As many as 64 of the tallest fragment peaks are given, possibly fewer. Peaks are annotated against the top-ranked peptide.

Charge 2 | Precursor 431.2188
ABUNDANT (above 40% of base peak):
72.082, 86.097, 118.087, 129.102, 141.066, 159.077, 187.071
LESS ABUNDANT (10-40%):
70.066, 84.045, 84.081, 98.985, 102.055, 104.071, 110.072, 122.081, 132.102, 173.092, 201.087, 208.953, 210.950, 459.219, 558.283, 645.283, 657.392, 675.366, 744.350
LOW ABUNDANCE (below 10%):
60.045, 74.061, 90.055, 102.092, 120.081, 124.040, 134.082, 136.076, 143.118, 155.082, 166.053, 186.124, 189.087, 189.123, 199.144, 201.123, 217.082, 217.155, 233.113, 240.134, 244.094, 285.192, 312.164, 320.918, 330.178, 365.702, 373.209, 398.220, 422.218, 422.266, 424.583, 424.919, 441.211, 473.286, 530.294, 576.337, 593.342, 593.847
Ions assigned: 72.082 immonium V, 159.077 a(2), 187.071 b(2), 118.087 y(1), 84.081 immonium K-NH3, 675.366 y(7), 102.055 immonium E, 645.283 b(7), 744.350 b(8), 84.045 immonium E-H2O, 199.144 y(2)-H2O, 330.178 internal GGSK, 244.094 b(3), 217.155 y(2), 422.218 prec-H2O 2+, 60.045 immonium S
Ranked matches:
1. GEGGSKEVV: fairly confident
Modified residues: none | Monoisotopic mass: 860.4240 Da | Intensity explained: 43% | Cleavages seen: 4 of 8 | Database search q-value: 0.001 | Protein match: Branched-chain-amino-acid aminotransferase, cytosolic (BCAT1, P54687) | Protein positions: 14-22 | Stretches of unproven order: G1-E2, G4-E7

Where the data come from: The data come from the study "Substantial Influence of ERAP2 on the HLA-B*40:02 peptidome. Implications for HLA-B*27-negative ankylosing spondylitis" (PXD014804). This sample is of Homo sapiens origin. The sample: strain: HMy2.C1R transfected with HLA-B*40:02; material: B lymphoblastoid cells; extract: HLA class I-bound peptides (W6/32 immunoaffinity, acid elution). Take into account that no protease digestion was applied to these peptides. Peptides were fragmented with HCD and the spectra were recorded on Q Exactive.